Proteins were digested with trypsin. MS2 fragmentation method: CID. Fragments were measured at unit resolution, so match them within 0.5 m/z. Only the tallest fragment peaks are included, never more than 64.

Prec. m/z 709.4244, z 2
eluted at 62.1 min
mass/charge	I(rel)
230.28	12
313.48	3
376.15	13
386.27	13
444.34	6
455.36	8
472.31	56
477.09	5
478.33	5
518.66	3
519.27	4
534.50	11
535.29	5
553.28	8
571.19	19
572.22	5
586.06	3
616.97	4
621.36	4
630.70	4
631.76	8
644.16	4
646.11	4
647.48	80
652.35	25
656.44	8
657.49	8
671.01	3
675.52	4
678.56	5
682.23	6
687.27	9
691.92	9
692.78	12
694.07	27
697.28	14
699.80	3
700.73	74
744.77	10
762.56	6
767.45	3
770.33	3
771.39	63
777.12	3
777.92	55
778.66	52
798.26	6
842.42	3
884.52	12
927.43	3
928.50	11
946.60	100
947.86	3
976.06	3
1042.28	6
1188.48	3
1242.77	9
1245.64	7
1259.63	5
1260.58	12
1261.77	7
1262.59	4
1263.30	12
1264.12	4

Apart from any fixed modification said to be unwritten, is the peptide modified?
Yes. What should be reported: a TMT 6/10/11-plex tag on K2 and a TMT 6/10/11-plex tag on K9.

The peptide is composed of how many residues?
The peptide is 9 residues long.

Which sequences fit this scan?
NK[+229.1629]PSDLGTK[+229.1629]
Probability correct: 0.99

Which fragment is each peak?
y1 +K[+229.1629]: 376.15
y3 +GT: 534.50
y4 +L: 647.48
y5 +D: 762.56
y7 +PS: 946.60
y8²⁺ +K[+229.1629]: 652.35
b2 +NK[+229.1629]: 472.31
b4 +PS: 656.44
b5 +D: 771.39
b5²⁺: 386.27
b6 +L: 884.52
y7-H2O: 928.50
b2-NH3: 455.36
a2: 444.34
p-H2O²⁺: 700.73